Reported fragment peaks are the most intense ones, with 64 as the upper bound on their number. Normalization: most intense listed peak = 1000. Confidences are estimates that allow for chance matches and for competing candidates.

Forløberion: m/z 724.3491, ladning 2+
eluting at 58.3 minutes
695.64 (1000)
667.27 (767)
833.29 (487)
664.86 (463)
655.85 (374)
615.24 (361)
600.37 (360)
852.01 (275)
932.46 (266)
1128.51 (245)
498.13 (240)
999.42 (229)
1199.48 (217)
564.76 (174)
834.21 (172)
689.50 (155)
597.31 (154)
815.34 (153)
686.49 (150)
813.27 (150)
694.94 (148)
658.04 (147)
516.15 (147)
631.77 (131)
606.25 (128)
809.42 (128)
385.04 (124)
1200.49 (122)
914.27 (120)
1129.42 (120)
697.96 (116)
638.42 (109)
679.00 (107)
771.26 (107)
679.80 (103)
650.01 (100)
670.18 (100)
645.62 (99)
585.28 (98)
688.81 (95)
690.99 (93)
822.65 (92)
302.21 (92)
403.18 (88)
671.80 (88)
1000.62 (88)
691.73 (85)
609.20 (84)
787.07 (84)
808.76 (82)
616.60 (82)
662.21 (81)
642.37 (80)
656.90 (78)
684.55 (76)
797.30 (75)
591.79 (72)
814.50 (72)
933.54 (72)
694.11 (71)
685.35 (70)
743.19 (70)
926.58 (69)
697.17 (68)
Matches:
#1 DDATLVKQQEAET, 99%
Formula: C59H98N16O26 | Calculated mass: 1446.6838 Da | Precursor mass error: -0.1 ppm | Protein match: SWR1 complex bromodomain subunit bdf1 (bdf1, Q9Y7N0) | Neutral mass: 1446.684 Da | Residues whose order the peaks leave open: D2-T4
Explained peaks: {"b4-H2O": 385.04, "b4": 403.18, "b5-H2O": 498.13, "b5": 516.15, "b10++ or y10-H2O++": 564.76, "b6-H2O": 597.31, "b11++ or y11-H2O++": 600.37, "b6": 615.24, "b12++": 664.86, "y12++": 667.27, "b7": 743.19, "y7-H2O": 815.34, "y7": 833.29, "y7 isotope": 834.21, "y8": 932.46, "y8 isotope": 933.54, "b9": 999.42, "b9 isotope": 1000.62, "b10": 1128.51, "b10 isotope": 1129.42, "b11": 1199.48, "b11 isotope": 1200.49}

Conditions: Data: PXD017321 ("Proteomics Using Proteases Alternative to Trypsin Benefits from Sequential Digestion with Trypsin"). The sample comes from Schizosaccharomyces pombe OY26. Sample conditions: strain: oy26; material: whole cell lysate; extract: in-gel digest with AspN. The enzyme used for digestion was Asp-N. Run on LTQ Orbitrap Elite, fragmented with CID. Expect fragment mass errors of up to 0.5 m/z.